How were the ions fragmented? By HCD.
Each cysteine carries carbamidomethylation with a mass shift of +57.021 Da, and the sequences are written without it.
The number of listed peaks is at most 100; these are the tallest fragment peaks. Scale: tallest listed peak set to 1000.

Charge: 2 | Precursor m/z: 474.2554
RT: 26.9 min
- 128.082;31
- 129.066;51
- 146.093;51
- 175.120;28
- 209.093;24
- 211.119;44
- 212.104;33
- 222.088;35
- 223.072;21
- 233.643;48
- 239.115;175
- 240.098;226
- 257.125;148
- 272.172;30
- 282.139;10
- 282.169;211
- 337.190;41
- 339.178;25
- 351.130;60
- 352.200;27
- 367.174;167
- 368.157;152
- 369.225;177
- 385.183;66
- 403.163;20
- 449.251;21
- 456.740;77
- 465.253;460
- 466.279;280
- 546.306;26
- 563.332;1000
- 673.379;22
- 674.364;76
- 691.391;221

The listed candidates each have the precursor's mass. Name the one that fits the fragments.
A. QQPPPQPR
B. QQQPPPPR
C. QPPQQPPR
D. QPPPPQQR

B, sequence QQQPPPPR. Matched b and y ions: 4 for A, 10 for B, 3 for C and 1 for D.

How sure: very strong
Interpreted peaks: 175.120 y(1)+ | 233.643 y(4)++ | 239.115 b(2)-H2O+ | 240.098 b(2)-NH3+ | 257.125 b(2)+ | 272.172 y(2)+ | 282.169 y(5)++ | 352.200 y(3)-NH3+ | 367.174 b(3)-H2O+ | 368.157 b(3)-NH3+ | 369.225 y(3)+ | 385.183 b(3)+ | 449.251 y(4)-NH3+ | 465.253 precursor-H2O++ | 466.279 y(4)+ | 546.306 y(5)-NH3+ | 563.332 y(5)+ | 674.364 y(6)-NH3+ | 691.391 y(6)+